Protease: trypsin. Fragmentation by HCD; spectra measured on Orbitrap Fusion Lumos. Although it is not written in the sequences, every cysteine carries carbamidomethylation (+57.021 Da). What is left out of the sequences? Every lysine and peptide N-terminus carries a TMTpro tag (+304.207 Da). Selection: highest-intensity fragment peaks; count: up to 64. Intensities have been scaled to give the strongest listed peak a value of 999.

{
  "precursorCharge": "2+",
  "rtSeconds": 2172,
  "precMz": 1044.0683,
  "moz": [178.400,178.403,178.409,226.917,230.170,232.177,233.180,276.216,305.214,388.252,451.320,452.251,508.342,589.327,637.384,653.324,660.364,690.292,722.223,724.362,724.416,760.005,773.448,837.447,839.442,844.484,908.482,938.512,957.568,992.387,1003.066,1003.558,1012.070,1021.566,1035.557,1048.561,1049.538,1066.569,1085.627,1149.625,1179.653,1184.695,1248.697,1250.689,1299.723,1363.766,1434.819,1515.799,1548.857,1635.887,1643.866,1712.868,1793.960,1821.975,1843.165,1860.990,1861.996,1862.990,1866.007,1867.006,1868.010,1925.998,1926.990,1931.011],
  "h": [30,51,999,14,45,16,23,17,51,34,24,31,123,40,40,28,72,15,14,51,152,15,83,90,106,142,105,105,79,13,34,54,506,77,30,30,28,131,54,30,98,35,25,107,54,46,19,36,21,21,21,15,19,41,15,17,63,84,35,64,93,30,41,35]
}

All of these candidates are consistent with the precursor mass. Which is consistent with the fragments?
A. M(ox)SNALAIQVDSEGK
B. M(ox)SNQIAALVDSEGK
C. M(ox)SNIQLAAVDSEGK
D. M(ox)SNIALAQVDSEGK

A fits best.

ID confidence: very strong, 99%
Ions assigned: {"cleaved tag": 305.214, "y1": 451.320, "b1": 452.251, "y2": 508.342, "b3-CH4SO": 589.327, "y3": 637.384, "b3": 653.324, "b4-CH4SO": 660.364, "b4": 724.362, "y4": 724.416, "b5-CH4SO": 773.448, "b5": 837.447, "y5": 839.442, "b6-CH4SO": 844.484, "b6": 908.482, "y6": 938.512, "b7-CH4SO": 957.568, "b7-H2O": 1003.558, "p-CH4SO^2": 1012.070, "b7": 1021.566, "p-NH3^2": 1035.557, "y7-H2O": 1048.561, "y7-NH3": 1049.538, "y7": 1066.569, "b8-CH4SO": 1085.627, "b8": 1149.625, "y8": 1179.653, "b9-CH4SO": 1184.695, "b9": 1248.697, "y9": 1250.689, "b10-CH4SO": 1299.723, "y10": 1363.766, "y11": 1434.819, "b12-CH4SO": 1515.799, "y12": 1548.857, "y13": 1635.887}